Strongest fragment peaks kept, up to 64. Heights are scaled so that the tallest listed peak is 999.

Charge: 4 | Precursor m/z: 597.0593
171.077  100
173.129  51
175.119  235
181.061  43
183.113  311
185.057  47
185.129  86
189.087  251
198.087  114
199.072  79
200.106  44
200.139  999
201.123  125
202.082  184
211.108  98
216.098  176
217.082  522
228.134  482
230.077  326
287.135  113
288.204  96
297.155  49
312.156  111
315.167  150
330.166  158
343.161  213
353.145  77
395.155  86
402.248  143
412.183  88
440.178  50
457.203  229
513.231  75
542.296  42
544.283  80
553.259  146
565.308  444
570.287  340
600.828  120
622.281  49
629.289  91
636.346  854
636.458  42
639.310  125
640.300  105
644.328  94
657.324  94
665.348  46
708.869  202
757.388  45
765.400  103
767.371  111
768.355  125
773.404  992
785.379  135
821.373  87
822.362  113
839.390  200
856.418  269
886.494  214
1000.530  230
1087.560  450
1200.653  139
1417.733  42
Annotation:
* 175.119 = y1
* 288.204 = y2
* 402.248 = y3
* 565.308 = y4
* 636.346 = y5
* 773.404 = y6
* 886.494 = y7
* 1000.530 = y8
* 1087.560 = y9
* 544.283 = y9 2+
* 1200.653 = y10
* 600.828 = y10 2+
* 665.348 = y11 2+
* 708.869 = y12 2+
* 765.400 = y13 2+
* 228.134 = b2
* 343.161 = b3
* 457.203 = b4
* 570.287 = b5
* 657.324 = b6
* 785.379 = b7
* 856.418 = b8
* 211.108 = b2-NH3
* 440.178 = b4-NH3
* 553.259 = b5-NH3
* 639.310 = b6-H2O
* 640.300 = b6-NH3
* 767.371 = b7-H2O
* 768.355 = b7-NH3
* 839.390 = b8-NH3
* 200.139 = a2
* 315.167 = a3
* 542.296 = a5
* 757.388 = a7
* 173.129 = internal LS-CO
* 183.113 = internal LS-H2O
* 185.129 = internal AL
* 189.087 = internal SE-CO
* 198.087 = internal SQ-H2O
* 199.072 = internal SE-H2O
* 201.123 = internal LS
* 202.082 = internal SN
* 216.098 = internal SQ
* 217.082 = internal SE
* 230.077 = internal DN
* 287.135 = internal SQA
* 312.156 = internal LSE-H2O
* 330.166 = internal LSE
Interpretation: NLDNLSQALSELSNLHAYNLR (very strong, 99%)
Monoisotopic mass: 2384.2084 Da
Precursor error: -0.1 ppm
Share of listed intensity explained: 91%
Backbone bonds with an ion: 19 of 20
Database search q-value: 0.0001
Protein match: Hemoglobin alpha, subunit D (HBAD, A0A674HCY7)
Protein positions: 72-92
Organism: Taeniopygia guttata
Observed mass: 2384.208 Da
Order taken from the database: N1-L2

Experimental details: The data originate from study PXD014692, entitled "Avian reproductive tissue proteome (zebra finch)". Biological source: Taeniopygia guttata. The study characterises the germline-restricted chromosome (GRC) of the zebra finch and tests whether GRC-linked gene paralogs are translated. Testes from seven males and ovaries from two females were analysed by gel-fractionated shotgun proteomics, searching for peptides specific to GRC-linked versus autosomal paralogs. The sample: run type: fraction series; extract: RIPA buffer protein extract, SDS-PAGE in-gel tryptic digest. The protease here was trypsin. MS/MS on Q Exactive, fragmentation by HCD.